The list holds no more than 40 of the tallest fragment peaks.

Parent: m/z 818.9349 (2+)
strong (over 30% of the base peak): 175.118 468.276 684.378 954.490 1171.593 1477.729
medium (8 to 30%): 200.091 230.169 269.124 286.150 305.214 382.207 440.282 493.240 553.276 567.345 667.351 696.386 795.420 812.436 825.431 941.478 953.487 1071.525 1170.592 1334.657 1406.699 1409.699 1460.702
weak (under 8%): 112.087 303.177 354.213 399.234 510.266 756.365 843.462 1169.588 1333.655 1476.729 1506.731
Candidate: [TMTpro]-YVEEQPGNLQR
Posterior probability: 99%
Modified residues: a TMTpro tag on the N-terminus
Error: +0.7 ppm
Source protein: MICOS complex subunit Mic27 (Apool, Q78IK4)
Organism: Mus musculus
Neutral mass: 1635.855 Da
Order not fixed by the main ion series: P6-L9
Labelled peaks: {"y1": 175.118, "y2": 303.177, "y6": 684.378, "y7": 812.436, "y8": 941.478, "y10": 1169.588, "b1": 468.276, "b2": 567.345, "b3": 696.386, "b4": 825.431, "b5": 953.487, "y2-NH3": 286.150, "y3-NH3": 399.234, "y6-NH3": 667.351, "a1": 440.282, "internal PGN": 269.124, "internal PGNL": 382.207, "internal PGNLQ": 510.266, "imm(R-NH3)": 112.087, "tag ion": 305.214}

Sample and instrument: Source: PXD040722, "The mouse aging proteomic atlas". The sample was obtained from Mus musculus. Recorded for this sample: strain: C57BL/6J; genotype: wild type; mixed in run: ages 6, 15, 24 and 30 months. Proteins were proteolysed with trypsin. For these measurements the instrument was Orbitrap Fusion Lumos.